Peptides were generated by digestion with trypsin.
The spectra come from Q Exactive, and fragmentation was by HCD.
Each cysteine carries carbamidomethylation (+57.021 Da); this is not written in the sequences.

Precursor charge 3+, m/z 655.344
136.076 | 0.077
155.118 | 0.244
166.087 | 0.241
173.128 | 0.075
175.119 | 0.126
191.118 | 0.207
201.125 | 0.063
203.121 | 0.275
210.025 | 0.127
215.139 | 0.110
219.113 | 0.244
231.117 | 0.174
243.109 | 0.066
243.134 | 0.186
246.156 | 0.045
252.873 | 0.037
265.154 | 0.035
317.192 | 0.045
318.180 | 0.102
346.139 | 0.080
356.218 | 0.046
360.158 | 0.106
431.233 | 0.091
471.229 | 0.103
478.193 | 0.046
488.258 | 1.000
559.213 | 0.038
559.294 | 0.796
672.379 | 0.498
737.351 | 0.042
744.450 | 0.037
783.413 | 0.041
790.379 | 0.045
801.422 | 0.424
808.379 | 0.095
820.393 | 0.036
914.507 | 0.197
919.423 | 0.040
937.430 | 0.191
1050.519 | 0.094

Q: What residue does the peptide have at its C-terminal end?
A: R = arginine.

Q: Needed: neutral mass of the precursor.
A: Applying (m/z − 1.00728) × 3 yields 1963.010 Da.

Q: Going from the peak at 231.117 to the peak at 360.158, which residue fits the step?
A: The step is 129.041; glutamate (E) has residue mass 129.043 and matches it.

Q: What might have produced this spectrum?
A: VMEYLTAEILELAGNAAR 99%

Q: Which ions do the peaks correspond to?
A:
m/z 136.076: Imm-Y
m/z 175.119: y1
m/z 203.121: a2
m/z 215.139: internal LT
m/z 231.117: b2
m/z 243.109: internal AGN
m/z 243.134: internal EI
m/z 246.156: y2
m/z 317.192: y3
m/z 356.218: internal EIL
m/z 360.158: b3
m/z 431.233: y4
m/z 471.229: y5-17
m/z 488.258: y5
m/z 559.294: y6
m/z 672.379: y7
m/z 737.351: b6
m/z 783.413: y8-18
m/z 790.379: b7-18
m/z 801.422: y8
m/z 914.507: y9
m/z 919.423: b8-18
m/z 937.430: b8
m/z 1050.519: b9

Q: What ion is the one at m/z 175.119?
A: At m/z 175.119: y1, corresponding to the last residue (R), charge 1+.

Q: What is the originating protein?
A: Macro domain-containing protein (NEMVEDRAFT_v1g201589, A7RST0), residues 54 to 71.